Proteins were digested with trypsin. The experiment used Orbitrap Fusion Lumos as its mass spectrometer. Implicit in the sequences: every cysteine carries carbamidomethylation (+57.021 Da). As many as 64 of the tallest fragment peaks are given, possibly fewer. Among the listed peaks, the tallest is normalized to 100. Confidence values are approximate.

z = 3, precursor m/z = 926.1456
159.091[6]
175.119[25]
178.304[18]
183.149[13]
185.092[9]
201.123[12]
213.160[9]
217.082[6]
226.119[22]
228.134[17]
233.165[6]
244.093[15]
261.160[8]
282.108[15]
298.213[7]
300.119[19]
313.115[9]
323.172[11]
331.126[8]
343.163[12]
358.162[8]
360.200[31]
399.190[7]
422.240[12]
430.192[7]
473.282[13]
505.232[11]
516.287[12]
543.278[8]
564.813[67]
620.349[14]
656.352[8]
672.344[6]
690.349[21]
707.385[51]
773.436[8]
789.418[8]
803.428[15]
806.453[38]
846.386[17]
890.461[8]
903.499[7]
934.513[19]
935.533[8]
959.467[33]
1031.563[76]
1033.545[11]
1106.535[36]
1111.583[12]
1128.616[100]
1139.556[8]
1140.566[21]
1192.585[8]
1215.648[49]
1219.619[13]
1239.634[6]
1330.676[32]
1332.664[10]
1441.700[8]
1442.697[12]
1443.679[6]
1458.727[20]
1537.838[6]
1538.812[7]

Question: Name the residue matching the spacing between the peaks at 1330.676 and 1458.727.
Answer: It works out to 128.051, which fits glutamine (Q) (residue mass 128.059).

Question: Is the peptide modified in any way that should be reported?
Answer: Yes. Reportable: deamidation on N1.

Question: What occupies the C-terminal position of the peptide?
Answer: R (arginine).

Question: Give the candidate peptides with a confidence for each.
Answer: N[Deamidated]TTVGKDELFVIQDSPPQVSFIGQR
Estimated confidence: 0.95

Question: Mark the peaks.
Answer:
175.119,y1
185.092,internal-SP
201.123,internal-TV
213.160,internal-VI
217.082,b2
226.119,internal-PQ
228.134,internal-QV
233.165,internal-LF-CO
244.093,internal-QD
261.160,internal-LF
300.119,b3-H2O
313.115,internal-QDS-H2O
323.172,internal-PPQ
331.126,internal-QDS
358.162,internal-DEL
360.200,y3
399.190,b4-H2O
422.240,internal-PPQV
430.192,internal-GKDE
473.282,y4
505.232,internal-DELF
516.287,y9++
564.813,y10++
620.349,y5
690.349,y6-NH3
707.385,y6
789.418,y7-NH3
806.453,y7
846.386,b8
934.513,y8
959.467,b9
1031.563,y9
1106.535,b10
1111.583,y10-NH3
1128.616,y10
1215.648,y11
1330.676,y12
1441.700,y13-NH3
1442.697,y13-NH3 isotope
1458.727,y13

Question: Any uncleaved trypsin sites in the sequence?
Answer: 1 altogether: after K6.

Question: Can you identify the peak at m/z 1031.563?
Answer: The peak at m/z 1031.563 is assigned to y9, which represents the last 9 residues (PQVSFIGQR), charge 1+.

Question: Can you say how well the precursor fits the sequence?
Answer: +2.5 ppm, based on a calculated m/z of 926.1433.